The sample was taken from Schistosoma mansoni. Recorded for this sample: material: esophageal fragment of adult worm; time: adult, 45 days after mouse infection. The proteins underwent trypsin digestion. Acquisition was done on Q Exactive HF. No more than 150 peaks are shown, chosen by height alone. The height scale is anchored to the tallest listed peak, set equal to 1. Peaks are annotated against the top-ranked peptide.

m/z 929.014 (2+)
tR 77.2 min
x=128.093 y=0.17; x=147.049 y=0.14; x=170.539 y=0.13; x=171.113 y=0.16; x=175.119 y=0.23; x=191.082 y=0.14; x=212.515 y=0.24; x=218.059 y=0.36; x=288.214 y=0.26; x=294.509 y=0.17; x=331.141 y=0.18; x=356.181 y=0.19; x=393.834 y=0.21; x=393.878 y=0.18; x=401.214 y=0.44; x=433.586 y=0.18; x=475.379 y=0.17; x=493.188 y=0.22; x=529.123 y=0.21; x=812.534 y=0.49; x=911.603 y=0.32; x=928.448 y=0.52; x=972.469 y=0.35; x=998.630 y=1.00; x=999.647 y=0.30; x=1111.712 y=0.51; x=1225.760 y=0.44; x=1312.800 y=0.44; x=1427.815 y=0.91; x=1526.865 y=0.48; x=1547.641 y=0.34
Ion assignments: 175.119 y1 +R, 812.534 y7, 911.603 y8 +V, 998.630 y9 +S, 1111.712 y10 +L, 1225.760 y11 +N, 1312.800 y12 +S, 1427.815 y13 +D, 1526.865 y14 +V, 218.059 b2 +GC[Carbamidomethyl], 331.141 b3 +I
Candidate peptides:
* GC[Carbamidomethyl]IVDSNLSVLNLVVVR, firm
Mods: carbamidomethylation on C2; Molecular formula: C80H141N23O25S; Theoretical neutral mass: 1856.0190 Da; Bond coverage: 10 of 16; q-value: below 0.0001; Protein match: 40S ribosomal protein S6 (G4LXT2); Position in protein: 99-115; Residues whose order the peaks leave open: G1-C2, L11-V16